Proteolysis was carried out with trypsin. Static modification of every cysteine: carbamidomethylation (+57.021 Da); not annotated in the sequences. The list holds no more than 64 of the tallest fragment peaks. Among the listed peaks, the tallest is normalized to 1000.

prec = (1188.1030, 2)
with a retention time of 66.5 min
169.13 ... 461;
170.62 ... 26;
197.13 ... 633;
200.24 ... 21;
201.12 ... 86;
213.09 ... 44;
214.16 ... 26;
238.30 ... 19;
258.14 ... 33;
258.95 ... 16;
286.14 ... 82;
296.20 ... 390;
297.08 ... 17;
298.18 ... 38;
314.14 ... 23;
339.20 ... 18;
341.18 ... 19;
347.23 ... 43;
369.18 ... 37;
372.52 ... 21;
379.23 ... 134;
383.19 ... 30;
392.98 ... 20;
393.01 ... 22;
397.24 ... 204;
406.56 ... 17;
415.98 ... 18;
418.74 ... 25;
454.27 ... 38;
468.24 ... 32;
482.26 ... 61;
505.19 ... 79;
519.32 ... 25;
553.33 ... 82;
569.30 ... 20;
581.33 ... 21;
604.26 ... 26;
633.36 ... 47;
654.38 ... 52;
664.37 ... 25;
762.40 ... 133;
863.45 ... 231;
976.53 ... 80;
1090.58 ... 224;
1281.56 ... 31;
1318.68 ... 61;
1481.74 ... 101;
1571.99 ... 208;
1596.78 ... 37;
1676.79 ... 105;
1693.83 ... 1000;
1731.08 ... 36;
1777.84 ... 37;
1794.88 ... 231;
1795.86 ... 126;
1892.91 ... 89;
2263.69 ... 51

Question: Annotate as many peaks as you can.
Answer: 197.13 -> internal PV; 201.12 -> internal VT; 213.09 -> internal PD; 258.14 -> a3; 286.14 -> b3; 296.20 -> internal PVV; 298.18 -> internal VTP; 314.14 -> internal TPD; 347.23 -> y3; 383.19 -> b4; 397.24 -> internal PVVT; 454.27 -> a5; 482.26 -> b5; 505.19 -> internal PDYE; 519.32 -> y5; 553.33 -> a6; 581.33 -> b6; 604.26 -> internal PDYEV; 633.36 -> y6; 664.37 -> b7-H2O; 762.40 -> y7; 863.45 -> y8; 976.53 -> y9; 1090.58 -> y10; 1318.68 -> y12; 1481.74 -> y13; 1596.78 -> y14; 1676.79 -> y15-NH3; 1693.83 -> y15; 1777.84 -> y16-NH3; 1794.88 -> y16

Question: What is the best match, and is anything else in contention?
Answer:
- DGIPVVTPDYEVNLTENTASLK | 99%

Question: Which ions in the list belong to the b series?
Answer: b3, b4, b5 and b6.

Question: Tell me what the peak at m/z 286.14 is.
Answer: That's b3 at m/z 286.14, in other words the first 3 residues (DGI), charge 1+.